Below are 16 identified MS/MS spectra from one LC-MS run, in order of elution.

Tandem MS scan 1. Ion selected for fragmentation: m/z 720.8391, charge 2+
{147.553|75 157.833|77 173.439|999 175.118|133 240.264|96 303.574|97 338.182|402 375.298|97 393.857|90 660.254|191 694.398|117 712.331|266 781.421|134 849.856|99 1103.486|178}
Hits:
1) SADRDDVKSEYR - 90%
Monoisotopic mass: 1439.6641 Da
Matched intensity: 43%
Taxon: Clostridioides difficile
Residues the ladder does not order: S1-D6, V7-E10
Labelled peaks:
175.118 y1
338.182 y2
781.421 y6
660.254 b6
1103.486 b10
712.331 parent-NH3++

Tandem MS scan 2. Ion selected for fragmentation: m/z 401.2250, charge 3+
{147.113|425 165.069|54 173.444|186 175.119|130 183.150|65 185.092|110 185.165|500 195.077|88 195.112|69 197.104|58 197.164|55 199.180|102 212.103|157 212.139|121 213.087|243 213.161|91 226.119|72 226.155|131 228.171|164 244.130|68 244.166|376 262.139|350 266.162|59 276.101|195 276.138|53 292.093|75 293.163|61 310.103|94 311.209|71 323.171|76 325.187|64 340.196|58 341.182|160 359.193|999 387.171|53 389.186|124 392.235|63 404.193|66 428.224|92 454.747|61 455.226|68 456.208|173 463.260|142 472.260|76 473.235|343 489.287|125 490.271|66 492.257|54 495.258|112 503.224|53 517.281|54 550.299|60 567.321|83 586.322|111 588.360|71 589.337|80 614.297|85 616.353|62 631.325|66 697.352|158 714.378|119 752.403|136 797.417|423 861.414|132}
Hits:
1) IVKM[Oxidation]QINPDK - 99%
Monoisotopic mass: 1200.6536 Da
Matched intensity: 63%
Taxon: Clostridioides difficile
Residues the ladder does not order: I1-V2
Labelled peaks:
147.113 y1
262.139 y2
359.193 y3
473.235 y4
586.322 y5
714.378 y6
861.414 y7
495.258 y8++
213.161 b2
616.353 b5
244.130 y2-H2O
341.182 y3-H2O
455.226 y4-H2O
456.208 y4-NH3
697.352 y6-NH3
797.417 y7-CH4SO
463.260 y8-CH4SO++
185.165 a2
185.092 int(PD-CO)
212.103 int(NP)
213.087 int(PD)
228.171 int(VK)
276.101 int(M[Oxidation]Q)
276.138 int(KM[Oxidation])
325.187 int(INP)
389.186 int(M[Oxidation]QI)
517.281 int(KM[Oxidation]QI)

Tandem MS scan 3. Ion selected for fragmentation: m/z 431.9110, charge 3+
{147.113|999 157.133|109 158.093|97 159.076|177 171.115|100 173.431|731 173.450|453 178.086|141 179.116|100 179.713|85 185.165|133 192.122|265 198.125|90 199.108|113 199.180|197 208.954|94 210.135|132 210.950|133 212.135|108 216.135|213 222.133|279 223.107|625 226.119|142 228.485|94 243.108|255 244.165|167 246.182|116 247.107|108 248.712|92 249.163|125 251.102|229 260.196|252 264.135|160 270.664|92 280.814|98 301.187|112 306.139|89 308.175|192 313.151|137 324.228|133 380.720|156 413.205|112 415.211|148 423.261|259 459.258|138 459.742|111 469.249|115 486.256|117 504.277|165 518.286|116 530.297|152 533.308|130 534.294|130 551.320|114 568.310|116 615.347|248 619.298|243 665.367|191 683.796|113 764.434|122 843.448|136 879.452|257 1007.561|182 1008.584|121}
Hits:
1) ASKKDVNQYLK - 99%
Monoisotopic mass: 1292.7089 Da
Matched intensity: 29%
Taxon: Clostridioides difficile
Residues the ladder does not order: A1-S2
Labelled peaks:
147.113 y1
260.196 y2
423.261 y3
212.135 y3++
551.320 y4
665.367 y5
764.434 y6
879.452 y7
1007.561 y8
504.277 y8++
159.076 b2
530.297 b5
533.308 y4-H2O
534.294 y4-NH3
459.258 int(SKKD)

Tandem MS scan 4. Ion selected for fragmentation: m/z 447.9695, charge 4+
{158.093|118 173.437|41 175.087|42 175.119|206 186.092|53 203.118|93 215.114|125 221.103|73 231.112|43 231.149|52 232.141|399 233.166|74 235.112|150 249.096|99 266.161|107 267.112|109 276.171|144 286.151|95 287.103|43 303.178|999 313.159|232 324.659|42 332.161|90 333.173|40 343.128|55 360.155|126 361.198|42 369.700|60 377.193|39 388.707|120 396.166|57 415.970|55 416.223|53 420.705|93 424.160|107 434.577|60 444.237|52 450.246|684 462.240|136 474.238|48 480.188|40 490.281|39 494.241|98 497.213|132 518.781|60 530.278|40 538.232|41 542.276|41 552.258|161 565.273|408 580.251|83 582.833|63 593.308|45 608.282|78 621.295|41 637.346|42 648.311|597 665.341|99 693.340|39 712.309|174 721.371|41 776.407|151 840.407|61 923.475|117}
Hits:
1) M[Oxidation]FEHKIFKM[Oxidation]DFAGR - 99%
Monoisotopic mass: 1787.8487 Da
Matched intensity: 66%
Taxon: Clostridioides difficile
Residues the ladder does not order: M1-I6
Labelled peaks:
175.119 y1
232.141 y2
303.178 y3
450.246 y4
565.273 y5
712.309 y6
840.407 y7
420.705 y7++
494.241 y8++
158.093 y1-NH3
215.114 y2-NH3
286.151 y3-NH3
648.311 y6-CH4SO
776.407 y7-CH4SO
388.707 y7-CH4SO++
923.475 y8-CH4SO
462.240 y8-CH4SO++
231.112 b2-CH4SO
360.155 b3-CH4SO
497.213 b4-CH4SO
530.278 b8-H2O++
266.161 int(HK)
276.171 int(FK)
538.232 int(FKM[Oxidation]D)
542.276 int(FEHK)

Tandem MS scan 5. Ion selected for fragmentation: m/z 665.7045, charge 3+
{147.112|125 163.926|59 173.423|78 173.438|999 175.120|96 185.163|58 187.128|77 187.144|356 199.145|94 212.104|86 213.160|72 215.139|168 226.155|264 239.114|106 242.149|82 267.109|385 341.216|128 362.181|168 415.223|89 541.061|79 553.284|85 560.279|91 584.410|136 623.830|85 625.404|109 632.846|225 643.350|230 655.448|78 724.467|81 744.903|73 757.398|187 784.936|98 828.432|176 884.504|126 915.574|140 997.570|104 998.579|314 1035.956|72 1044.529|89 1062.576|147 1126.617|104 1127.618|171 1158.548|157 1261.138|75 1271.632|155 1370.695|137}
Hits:
1) GKGAIVVVIDNTANPNREK - 90%
Monoisotopic mass: 1994.0909 Da
Matched intensity: 25%
Taxon: Clostridioides difficile
Residues the ladder does not order: G1-I5, D10-T12, P15-E18
Labelled peaks:
147.112 y1
643.350 y5
757.398 y6
828.432 y7
1158.548 y10
1271.632 y11
1370.695 y12
784.936 y14++
625.404 b7
724.467 b8
415.223 y3-NH3
242.149 int(GAI)
341.216 int(GAIV)

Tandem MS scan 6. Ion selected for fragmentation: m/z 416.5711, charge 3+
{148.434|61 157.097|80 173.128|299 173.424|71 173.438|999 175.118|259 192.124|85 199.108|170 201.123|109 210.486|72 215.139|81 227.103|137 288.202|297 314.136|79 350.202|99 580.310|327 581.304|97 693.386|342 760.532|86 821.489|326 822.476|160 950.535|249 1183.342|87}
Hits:
1) ISPEKLYELR - 99%
Monoisotopic mass: 1246.6921 Da
Matched intensity: 57%
Residues the ladder does not order: I1-S2, Y7-E8
Labelled peaks:
175.118 y1
288.202 y2
580.310 y4
693.386 y5
821.489 y6
950.535 y7
201.123 b2
173.128 a2
199.108 int(PE-CO)
227.103 int(PE)
314.136 int(SPE)

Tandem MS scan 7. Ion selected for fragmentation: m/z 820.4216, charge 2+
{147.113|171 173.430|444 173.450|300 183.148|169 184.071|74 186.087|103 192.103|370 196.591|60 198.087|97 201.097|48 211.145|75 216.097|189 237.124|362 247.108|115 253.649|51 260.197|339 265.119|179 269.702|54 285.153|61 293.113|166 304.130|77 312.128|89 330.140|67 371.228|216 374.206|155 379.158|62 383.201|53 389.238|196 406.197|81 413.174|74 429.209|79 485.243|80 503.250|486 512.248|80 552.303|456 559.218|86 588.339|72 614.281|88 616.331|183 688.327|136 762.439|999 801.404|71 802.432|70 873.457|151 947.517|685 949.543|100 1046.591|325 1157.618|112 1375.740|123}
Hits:
1) YTGGSQVGQPIYEIK - 99%
Monoisotopic mass: 1638.8253 Da
Matched intensity: 69%
Taxon: Clostridioides difficile
Residues the ladder does not order: Y1-T2, S5-Q6, G8-Q9, P10-I11
Labelled peaks:
147.113 y1
260.197 y2
389.238 y3
552.303 y4
762.439 y6
947.517 y8
1046.591 y9
265.119 b2
379.158 b4
371.228 y3-H2O
1157.618 y10-NH3
247.108 b2-H2O
304.130 b3-H2O
237.124 a2
183.148 int(PI-CO)
186.087 int(GQ)
198.087 int(SQ-H2O)
211.145 int(PI)
216.097 int(SQ)
285.153 int(QVG)
293.113 int(YE)
330.140 int(GGSQ)
374.206 int(PIY)
406.197 int(IYE)
503.250 int(PIYE)
616.331 int(PIYEI)

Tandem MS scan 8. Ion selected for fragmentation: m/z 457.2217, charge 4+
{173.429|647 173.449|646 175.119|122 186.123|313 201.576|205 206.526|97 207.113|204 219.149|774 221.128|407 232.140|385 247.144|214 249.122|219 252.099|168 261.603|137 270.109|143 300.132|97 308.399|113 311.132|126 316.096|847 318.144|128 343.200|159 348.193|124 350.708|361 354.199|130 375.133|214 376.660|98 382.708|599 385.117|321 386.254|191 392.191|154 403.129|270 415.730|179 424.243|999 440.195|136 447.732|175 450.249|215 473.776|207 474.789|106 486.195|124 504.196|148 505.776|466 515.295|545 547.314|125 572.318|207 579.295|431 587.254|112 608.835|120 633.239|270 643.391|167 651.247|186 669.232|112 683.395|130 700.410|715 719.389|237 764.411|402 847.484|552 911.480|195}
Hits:
1) EGM[Oxidation]SFTFVFGKEM[Oxidation]RK - 90%
Monoisotopic mass: 1824.8539 Da
Matched intensity: 44%
Taxon: Clostridioides difficile
Residues the ladder does not order: E1-F7, M13-K15
Labelled peaks:
450.249 y3
579.295 y4
354.199 y5++
764.411 y6
382.708 y6++
911.480 y7
505.776 y8++
386.254 y3-CH4SO
515.295 y4-CH4SO
643.391 y5-CH4SO
700.410 y6-CH4SO
350.708 y6-CH4SO++
847.484 y7-CH4SO
447.732 y7-NH3++
473.776 y8-CH4SO++
270.109 b3-CH4SO
316.096 b3-H2O
403.129 b4-H2O
651.247 b6-H2O
348.193 int(TFV)

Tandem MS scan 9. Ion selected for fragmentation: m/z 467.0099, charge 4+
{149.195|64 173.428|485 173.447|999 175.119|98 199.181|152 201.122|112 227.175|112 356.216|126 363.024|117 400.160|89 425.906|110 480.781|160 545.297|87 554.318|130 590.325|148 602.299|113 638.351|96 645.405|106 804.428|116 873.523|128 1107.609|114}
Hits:
1) IIEYAPAFSLDDKVRK - 90%
Monoisotopic mass: 1864.0094 Da
Matched intensity: 43%
Taxon: Clostridioides difficile
Residues the ladder does not order: Y4-A5, P6-A7, L10-D11, D12-K16
Labelled peaks:
645.405 y5
873.523 y7
480.781 y8++
1107.609 y9
554.318 y9++
638.351 y11++
425.906 y11+++
227.175 b2
356.216 b3
590.325 b5
545.297 y9-H2O++
199.181 a2
201.122 int(SL)

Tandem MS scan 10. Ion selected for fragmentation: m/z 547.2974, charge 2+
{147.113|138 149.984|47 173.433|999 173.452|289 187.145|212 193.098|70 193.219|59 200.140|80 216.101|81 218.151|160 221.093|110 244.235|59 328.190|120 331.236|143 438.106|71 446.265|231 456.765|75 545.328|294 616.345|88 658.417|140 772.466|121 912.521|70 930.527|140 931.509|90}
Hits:
1) YGTNLVDLAK - 99%
Monoisotopic mass: 1092.5815 Da
Matched intensity: 51%
Taxon: Clostridioides difficile
Residues the ladder does not order: none
Labelled peaks:
147.113 y1
218.151 y2
331.236 y3
446.265 y4
545.328 y5
658.417 y6
772.466 y7
930.527 y9
221.093 b2
200.140 y2-H2O
912.521 y9-H2O
456.765 y9-H2O++
193.098 a2
216.101 int(TN)
328.190 int(LVD)

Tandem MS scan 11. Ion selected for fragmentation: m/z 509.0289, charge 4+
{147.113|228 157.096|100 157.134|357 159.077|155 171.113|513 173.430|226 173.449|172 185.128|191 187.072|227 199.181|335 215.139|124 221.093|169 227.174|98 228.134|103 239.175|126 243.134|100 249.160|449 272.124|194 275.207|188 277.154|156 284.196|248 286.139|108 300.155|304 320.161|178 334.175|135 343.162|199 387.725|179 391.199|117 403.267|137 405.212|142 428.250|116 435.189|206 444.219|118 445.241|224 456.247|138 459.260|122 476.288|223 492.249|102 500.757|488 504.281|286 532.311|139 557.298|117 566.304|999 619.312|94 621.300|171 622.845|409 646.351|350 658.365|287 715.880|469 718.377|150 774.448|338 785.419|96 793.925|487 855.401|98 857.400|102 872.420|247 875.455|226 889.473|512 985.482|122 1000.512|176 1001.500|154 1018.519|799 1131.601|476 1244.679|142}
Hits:
1) VALYGVDALIEDKNEQKK - 99%
Monoisotopic mass: 2032.0841 Da
Matched intensity: 84%
Taxon: Clostridioides difficile
Residues the ladder does not order: V1-A2
Labelled peaks:
147.113 y1
275.207 y2
403.267 y3
532.311 y4
646.351 y5
774.448 y6
387.725 y6++
889.473 y7
445.241 y7++
1018.519 y8
1131.601 y9
566.304 y9++
1244.679 y10
622.845 y10++
658.365 y11++
715.880 y12++
793.925 y14++
875.455 y15++
171.113 b2
284.196 b3
504.281 b5
718.377 b7
1000.512 y8-H2O
500.757 y8-H2O++
557.298 y9-H2O++
476.288 a5
157.096 int(GV)
157.134 int(AL-CO)
159.077 int(DA-CO)
185.128 int(AL)
187.072 int(DA)
199.181 int(LI-CO)
215.139 int(IE-CO)
221.093 int(YG)
227.174 int(LI)
243.134 int(IE)
249.160 int(LY-CO)
272.124 int(GVD)
277.154 int(LY)
286.139 int(VDA)
300.155 int(DAL)
320.161 int(YGV)
334.175 int(LYG)
343.162 int(GVDA)
405.212 int(ALYG)
435.189 int(YGVD)

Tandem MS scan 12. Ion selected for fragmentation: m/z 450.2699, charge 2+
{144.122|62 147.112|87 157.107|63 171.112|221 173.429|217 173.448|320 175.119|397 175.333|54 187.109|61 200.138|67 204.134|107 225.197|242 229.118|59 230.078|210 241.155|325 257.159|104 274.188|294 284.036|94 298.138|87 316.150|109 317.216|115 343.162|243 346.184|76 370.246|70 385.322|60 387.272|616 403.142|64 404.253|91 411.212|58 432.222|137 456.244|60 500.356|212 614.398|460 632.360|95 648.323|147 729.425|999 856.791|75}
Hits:
1) GLDNILVR - 99%
Monoisotopic mass: 898.5236 Da
Matched intensity: 59%
Taxon: Clostridioides difficile
Residues the ladder does not order: G1-L2
Labelled peaks:
175.119 y1
274.188 y2
387.272 y3
500.356 y4
614.398 y5
729.425 y6
171.112 b2
157.107 y1-H2O
257.159 y2-NH3
370.246 y3-NH3
229.118 int(LD)
230.078 int(DN)
343.162 int(LDN)
456.244 int(LDNI)

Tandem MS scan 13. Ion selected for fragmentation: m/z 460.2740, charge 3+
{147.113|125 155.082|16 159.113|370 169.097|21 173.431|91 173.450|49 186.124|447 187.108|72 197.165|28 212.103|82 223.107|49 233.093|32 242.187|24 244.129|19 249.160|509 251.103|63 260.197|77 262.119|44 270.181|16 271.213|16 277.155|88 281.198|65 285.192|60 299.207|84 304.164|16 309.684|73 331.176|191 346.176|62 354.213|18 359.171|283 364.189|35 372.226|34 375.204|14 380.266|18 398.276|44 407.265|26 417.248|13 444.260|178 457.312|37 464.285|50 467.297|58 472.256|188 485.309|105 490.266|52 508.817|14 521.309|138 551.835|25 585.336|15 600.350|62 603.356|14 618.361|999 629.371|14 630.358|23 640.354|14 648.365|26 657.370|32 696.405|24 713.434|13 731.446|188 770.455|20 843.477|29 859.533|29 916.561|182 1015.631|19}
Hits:
1) LYSVGKIPGGFLK - 99%
Monoisotopic mass: 1377.8020 Da
Matched intensity: 79%
Taxon: Clostridioides difficile
Residues the ladder does not order: L1-Y2
Labelled peaks:
147.113 y1
260.197 y2
407.265 y3
464.285 y4
521.309 y5
618.361 y6
309.684 y6++
731.446 y7
859.533 y8
916.561 y9
1015.631 y10
551.835 y11++
277.155 b2
364.189 b3
648.365 b6
242.187 y2-H2O
346.176 b3-H2O
630.358 b6-H2O
372.226 b7-H2O++
249.160 a2
155.082 int(PG)
159.113 int(SV-CO)
169.097 int(SV-H2O)
186.124 int(GK)
187.108 int(SV)
212.103 int(PGG)
223.107 int(YS-CO)
233.093 int(YS-H2O)
244.129 int(SVG)
251.103 int(YS)
262.119 int(GGF)
285.192 int(VGK)
299.207 int(GKI)
359.171 int(PGGF)
375.204 int(GGFL)
398.276 int(VGKI)
472.256 int(PGGFL)

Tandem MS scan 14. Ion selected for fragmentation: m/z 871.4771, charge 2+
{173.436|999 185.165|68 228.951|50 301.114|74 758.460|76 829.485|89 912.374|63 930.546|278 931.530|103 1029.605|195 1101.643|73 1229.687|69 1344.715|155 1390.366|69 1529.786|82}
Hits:
1) VIGQDEAVTAVSNAVIR - 90%
Monoisotopic mass: 1740.9370 Da
Matched intensity: 44%
Taxon: Clostridioides difficile
Residues the ladder does not order: V1-I2, G3-Q4, E6-A7, V11-R17
Labelled peaks:
758.460 y7
829.485 y8
930.546 y9
1029.605 y10
1229.687 y12
1344.715 y13
1529.786 y15
185.165 a2
301.114 int(GQD)

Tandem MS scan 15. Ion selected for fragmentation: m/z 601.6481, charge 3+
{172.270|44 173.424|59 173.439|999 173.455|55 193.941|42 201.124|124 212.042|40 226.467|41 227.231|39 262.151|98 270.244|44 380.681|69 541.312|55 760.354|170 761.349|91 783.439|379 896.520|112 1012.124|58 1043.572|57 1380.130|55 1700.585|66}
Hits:
1) VRGDILEIFPASNDEK - 90%
Monoisotopic mass: 1801.9210 Da
Matched intensity: 35%
Taxon: Clostridioides difficile
Residues the ladder does not order: V1-I5, L6-E7, P10-K16
Labelled peaks:
760.354 y7
380.681 y7++
541.312 b5
783.439 b7
896.520 b8
1043.572 b9
262.151 b5-H2O++

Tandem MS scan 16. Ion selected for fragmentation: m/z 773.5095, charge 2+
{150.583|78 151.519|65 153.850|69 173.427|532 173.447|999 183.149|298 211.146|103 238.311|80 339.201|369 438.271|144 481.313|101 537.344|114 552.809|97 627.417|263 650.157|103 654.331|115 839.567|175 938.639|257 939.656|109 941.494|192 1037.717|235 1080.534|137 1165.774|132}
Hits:
1) VAPIQVVIVPIAAKK - 90%
Monoisotopic mass: 1545.0018 Da
Matched intensity: 35%
Taxon: Clostridioides difficile
Residues the ladder does not order: V1-I4, I8-V9, P10-K15
Labelled peaks:
627.417 y6
839.567 y8
938.639 y9
1037.717 y10
1165.774 y11
339.201 int(PIQ)
438.271 int(PIQV)
481.313 int(PIAAK)

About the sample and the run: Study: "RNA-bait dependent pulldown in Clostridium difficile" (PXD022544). Sample source (organism): Clostridioides difficile 630. Bait RNAs coupled to adaptor-biotin streptavidin Dynabeads M-270; lysate applied, washed, eluted with LDS sample buffer; LC-MS/MS on Orbitrap Fusion. Sample conditions: strain: 630; material: cell lysate; extract: RNA-bait pull-down eluate (streptavidin beads). The enzyme used for digestion was trypsin. Instrument: Orbitrap Fusion; fragmentation: HCD.